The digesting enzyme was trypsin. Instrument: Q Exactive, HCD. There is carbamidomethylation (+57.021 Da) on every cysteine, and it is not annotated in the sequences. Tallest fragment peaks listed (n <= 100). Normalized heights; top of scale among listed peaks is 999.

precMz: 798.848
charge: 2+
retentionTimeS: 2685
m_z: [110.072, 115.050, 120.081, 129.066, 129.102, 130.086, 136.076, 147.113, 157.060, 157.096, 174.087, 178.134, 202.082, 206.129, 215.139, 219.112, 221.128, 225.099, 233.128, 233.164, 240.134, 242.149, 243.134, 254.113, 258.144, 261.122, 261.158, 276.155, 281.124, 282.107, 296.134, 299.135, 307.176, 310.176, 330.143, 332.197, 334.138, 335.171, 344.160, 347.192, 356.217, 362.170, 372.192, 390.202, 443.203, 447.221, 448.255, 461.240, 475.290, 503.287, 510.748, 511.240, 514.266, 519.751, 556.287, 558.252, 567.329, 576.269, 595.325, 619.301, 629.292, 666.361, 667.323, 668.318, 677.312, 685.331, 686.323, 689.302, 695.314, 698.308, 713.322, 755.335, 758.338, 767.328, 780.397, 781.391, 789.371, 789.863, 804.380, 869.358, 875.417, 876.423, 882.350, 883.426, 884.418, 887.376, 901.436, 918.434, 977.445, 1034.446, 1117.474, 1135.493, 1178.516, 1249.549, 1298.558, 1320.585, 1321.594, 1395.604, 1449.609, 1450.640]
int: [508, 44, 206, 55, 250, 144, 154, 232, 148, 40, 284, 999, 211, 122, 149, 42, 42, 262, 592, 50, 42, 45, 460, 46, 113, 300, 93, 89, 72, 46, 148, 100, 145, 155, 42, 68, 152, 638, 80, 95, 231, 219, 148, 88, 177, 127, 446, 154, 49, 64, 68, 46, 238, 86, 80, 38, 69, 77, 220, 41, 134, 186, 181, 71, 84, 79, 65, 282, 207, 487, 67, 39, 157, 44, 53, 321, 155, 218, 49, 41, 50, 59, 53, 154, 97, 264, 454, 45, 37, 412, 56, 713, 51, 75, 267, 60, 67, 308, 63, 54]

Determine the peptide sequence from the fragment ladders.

With m/z 798.848 and charge 2+, the precursor has a neutral mass of 1595.681 Da.

Stepping through the y ions from the C-terminus, beginning from water plus a proton (19.018):
y1 147.113: +128.095 = K
y2 310.176: +163.063 = Y
y4 514.266: +204.090 = maybe F + G; order not shown
y5 629.292: +115.026 = D
y6 758.338: +129.046 = E
y7 887.376: +129.038 = E
y8 1034.446: +147.070 = F
y9 1135.493: +101.047 = T
y10 1298.558: +163.065 = Y
y11 1395.604: +97.046 = P
Mass difference, last y ion to MH+: 201.08 = maybe N + S; order not shown

b series (read from the N-terminus; start 1.007, a proton):
b2 202.082: +201.075 = maybe N + S; order not shown
b3 299.135: +97.053 = P

These singly charged ions give only part of the sequence: (201.075 Da)PYTFEED(204.090 Da)YK.

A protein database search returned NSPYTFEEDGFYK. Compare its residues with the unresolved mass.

201.075: NS, 201.075 by calculation
204.090: GF, 204.090 by calculation
Whole peptide: calculated 1595.678 Da, measured 1595.681.

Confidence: near certain
Peak annotations:
120.081,immonium F
129.102,y1-H2O
130.086,y1-NH3
136.076,immonium Y
147.113,y1
174.087,a2
202.082,b2
281.124,b3-H2O
282.107,b3-NH3
299.135,b3
310.176,y2
344.160,internal-PYT-H2O
362.170,internal-PYT
514.266,y4
629.292,y5
689.302,y11-H2O^2+
698.308,y11^2+
758.338,y6
767.328,internal-PYTFEE
887.376,y7
1034.446,y8
1117.474,y9-H2O
1135.493,y9
1298.558,y10
1395.604,y11